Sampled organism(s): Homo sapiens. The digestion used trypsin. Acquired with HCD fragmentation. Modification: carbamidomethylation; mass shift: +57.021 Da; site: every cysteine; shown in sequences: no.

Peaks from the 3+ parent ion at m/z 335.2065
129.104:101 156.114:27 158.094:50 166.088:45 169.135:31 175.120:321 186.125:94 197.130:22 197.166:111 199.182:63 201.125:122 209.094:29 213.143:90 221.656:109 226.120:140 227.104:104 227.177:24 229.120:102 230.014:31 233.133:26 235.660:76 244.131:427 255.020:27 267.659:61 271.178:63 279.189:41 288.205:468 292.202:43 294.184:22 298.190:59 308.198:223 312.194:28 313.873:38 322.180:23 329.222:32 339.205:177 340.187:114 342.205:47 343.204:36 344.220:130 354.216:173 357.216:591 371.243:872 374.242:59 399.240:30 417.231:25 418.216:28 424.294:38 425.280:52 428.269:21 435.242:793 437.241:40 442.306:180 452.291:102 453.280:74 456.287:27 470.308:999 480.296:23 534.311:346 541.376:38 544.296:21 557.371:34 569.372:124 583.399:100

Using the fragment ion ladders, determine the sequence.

The precursor at m/z 335.2065 with charge 3+ has a neutral mass of 1002.598 Da.

y ladder, starting at 19.018 for water plus a proton, read from the C-terminus:
y1 175.120: +156.102 = R
y2 288.205: +113.085 = L/I
y3 435.242: +147.037 = M(+15.99)
y4 534.311: +99.069 = V
Gap from the last y ion to MH+: 469.29 = an open gap

b ions in order from the N-terminus, measured from a proton (1.007):
b2 244.131: +243.124 = a mass that would fit D + K, or R + S
b3 357.216: +113.085 = L/I
b5 569.372: +212.156 = a mass that would fit L/I + V
Whole peptide (MH+, less water) minus the last b ion: 416.22 = an open gap

Between the cleavages of b 357.216 and y 534.311, by the precursor mass: 113.09 = L/I

These steps get as far as [243.124]LLVM[Oxidation]LR, leaving the gaps open. Each L may be isoleucine.

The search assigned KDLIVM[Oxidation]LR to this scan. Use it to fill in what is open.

243.124 = KD (calculated 243.122)
Total: 1002.590 Da calculated, 1002.598 Da from the precursor.

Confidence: high
Identified fragments:
371.243  y3-CH4SO
435.242  y3
357.216  b3
288.205  y2
244.131  b2
534.311  y4
175.120  y1
339.205  b3-H2O
226.120  b2-H2O
569.372  b5
201.125  DL-CO internal
340.187  b3-NH3
227.104  b2-NH3
229.120  DL internal
452.291  b4-H2O
583.399  y5-CH4SO
235.660  y4-CH4SO(2+)
271.178  y2-NH3
199.182  LI-CO internal
267.659  y4(2+)
158.094  y1-NH3
342.205  DLI internal
313.873  parent-CH4SO(3+)
541.376  a5
329.222  a3
418.216  y3-NH3
417.231  y3-H2O
227.177  LI internal